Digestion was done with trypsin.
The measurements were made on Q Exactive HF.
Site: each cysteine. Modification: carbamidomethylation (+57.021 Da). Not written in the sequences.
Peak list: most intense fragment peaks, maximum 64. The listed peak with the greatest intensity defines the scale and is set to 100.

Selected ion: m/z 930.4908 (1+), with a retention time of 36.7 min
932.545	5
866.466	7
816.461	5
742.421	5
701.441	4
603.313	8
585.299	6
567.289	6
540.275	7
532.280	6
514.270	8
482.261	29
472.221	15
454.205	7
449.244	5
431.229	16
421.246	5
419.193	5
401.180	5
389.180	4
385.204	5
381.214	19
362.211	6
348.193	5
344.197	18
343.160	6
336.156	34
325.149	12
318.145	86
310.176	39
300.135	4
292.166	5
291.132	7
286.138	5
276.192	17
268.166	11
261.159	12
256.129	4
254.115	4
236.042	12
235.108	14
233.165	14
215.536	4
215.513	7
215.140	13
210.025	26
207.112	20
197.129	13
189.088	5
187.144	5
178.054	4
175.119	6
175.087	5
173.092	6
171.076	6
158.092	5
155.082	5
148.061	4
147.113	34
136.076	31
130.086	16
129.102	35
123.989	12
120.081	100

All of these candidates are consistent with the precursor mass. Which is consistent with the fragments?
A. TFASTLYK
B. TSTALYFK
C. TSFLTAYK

(C)

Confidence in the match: firm
Annotated peaks:
imm(F): 120.081
y1-H2O: 129.102
imm(Y): 136.076
y1: 147.113
b2: 189.088
y2-H2O: 292.166
y2: 310.176
b3: 336.156
int FLT-H2O: 344.197
int SFL: 348.193
int FLT: 362.211
y3: 381.214
a4: 421.246
b4-H2O: 431.229
b4: 449.244
y4: 482.261
b5-H2O: 532.280
b6-H2O: 603.313
y6: 742.421